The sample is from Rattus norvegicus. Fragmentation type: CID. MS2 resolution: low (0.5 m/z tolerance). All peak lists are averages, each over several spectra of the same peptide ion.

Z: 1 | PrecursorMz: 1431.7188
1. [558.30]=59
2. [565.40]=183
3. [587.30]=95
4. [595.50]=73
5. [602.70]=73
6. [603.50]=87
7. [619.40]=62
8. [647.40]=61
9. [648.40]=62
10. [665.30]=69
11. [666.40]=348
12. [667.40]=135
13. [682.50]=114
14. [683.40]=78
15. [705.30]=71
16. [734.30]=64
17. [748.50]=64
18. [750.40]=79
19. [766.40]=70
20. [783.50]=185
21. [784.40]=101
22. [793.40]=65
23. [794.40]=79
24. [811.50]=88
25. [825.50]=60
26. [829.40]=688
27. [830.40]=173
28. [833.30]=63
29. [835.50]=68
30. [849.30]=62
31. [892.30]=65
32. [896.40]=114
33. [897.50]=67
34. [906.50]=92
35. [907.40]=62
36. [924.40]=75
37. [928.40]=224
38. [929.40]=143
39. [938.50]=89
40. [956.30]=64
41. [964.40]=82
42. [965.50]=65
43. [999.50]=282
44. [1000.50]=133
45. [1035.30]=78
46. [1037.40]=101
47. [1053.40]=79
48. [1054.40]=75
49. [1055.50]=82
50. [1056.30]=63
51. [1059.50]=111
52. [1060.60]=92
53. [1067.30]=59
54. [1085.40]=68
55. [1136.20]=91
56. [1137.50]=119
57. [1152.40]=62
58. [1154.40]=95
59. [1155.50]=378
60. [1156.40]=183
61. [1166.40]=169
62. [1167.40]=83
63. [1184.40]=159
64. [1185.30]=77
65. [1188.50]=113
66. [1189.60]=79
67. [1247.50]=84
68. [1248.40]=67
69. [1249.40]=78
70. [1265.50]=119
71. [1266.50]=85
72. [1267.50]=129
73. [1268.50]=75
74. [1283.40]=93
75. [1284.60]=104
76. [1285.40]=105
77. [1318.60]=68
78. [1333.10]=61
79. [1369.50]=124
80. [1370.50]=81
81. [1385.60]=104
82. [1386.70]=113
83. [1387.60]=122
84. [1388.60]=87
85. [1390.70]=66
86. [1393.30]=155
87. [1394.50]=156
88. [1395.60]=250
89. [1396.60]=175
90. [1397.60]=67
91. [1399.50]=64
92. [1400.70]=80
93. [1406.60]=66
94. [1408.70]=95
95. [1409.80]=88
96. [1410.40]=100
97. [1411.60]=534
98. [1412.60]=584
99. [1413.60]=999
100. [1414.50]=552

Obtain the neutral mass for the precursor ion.
Evaluating 1 × (m/z − 1.00728) gives 1430.712 Da.

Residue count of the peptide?
13 residues long.

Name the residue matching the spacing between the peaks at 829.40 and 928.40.
A difference of 99.00 is observed; it matches valine (V), residue mass 99.07.

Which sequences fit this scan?
  IYGVAVYTGMETK [near certain]

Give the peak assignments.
{"565.40": "y_5", "666.40": "y_6 +T", "829.40": "y_7 +Y", "928.40": "y_8 +V", "999.50": "y_9 +A", "1155.50": "y_11 +GV", "603.50": "b_6", "1055.50": "b_10", "1137.50": "y_11-H2O", "906.50": "b_9-H2O", "1037.40": "b_10-H2O", "1267.50": "b_12-H2O", "1413.60": "p-H2O", "667.40": "y_6 isotope", "830.40": "y_7 isotope", "907.40": "b_9-H2O isotope", "929.40": "y_8 isotope", "1000.50": "y_9 isotope", "1056.30": "b_10 isotope", "1156.40": "y_11 isotope", "1268.50": "b_12-H2O isotope"}

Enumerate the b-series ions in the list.
b6 and b10.